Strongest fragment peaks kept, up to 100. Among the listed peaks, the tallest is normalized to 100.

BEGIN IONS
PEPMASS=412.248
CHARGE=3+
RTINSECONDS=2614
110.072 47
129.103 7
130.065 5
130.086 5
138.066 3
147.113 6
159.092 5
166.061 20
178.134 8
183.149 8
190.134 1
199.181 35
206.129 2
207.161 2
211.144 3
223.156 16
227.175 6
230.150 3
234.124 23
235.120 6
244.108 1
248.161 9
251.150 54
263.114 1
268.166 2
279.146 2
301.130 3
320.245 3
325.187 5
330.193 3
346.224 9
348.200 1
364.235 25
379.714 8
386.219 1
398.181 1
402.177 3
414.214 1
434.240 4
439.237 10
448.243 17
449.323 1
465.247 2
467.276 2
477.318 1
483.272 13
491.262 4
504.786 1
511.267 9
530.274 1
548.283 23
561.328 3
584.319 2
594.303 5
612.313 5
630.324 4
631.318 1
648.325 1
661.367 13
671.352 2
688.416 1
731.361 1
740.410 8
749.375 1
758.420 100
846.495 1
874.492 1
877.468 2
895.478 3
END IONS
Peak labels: 147.113 is y1 +K; 248.161 is y2 +T; 434.240 is y3 +W; 491.262 is y4 +G; 548.283 is y5 +G; 661.367 is y6 +L; 758.420 is y7 +P; 379.714 is y7++; 895.478 is y8 +H; 448.243 is y8++; 504.786 is y9++ +L; 561.328 is y10++ +L; 227.175 is b2 +LL; 477.318 is b4 +LH; 129.103 is y1-H2O; 130.086 is y1-NH3; 230.150 is y2-H2O; 530.274 is y5-H2O; 740.410 is y7-H2O; 877.468 is y8-H2O; 439.237 is y8-H2O++; 199.181 is a2; 449.323 is a4; 183.149 is internal PL-CO; 211.144 is internal PL; 223.156 is internal LH-CO; 235.120 is internal HP; 244.108 is internal GW; 251.150 is internal LH; 268.166 is internal PLG; 301.130 is internal GGW; 325.187 is internal PLGG; 364.235 is internal LLH; 402.177 is internal GGWT; 414.214 is internal LGGW; 511.267 is internal PLGGW; 612.313 is internal PLGGWT; 110.072 is immonium H; 159.092 is immonium W
Candidates, best first:
  LLLHPLGGWTK: 0.99
PTMs: none
Theoretical neutral mass: 1233.7234 Da
Explained intensity: 79%
Cleavages seen: 10 of 10
Residues whose order the peaks leave open: none

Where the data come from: Organism: Homo sapiens. Fragmentation: HCD.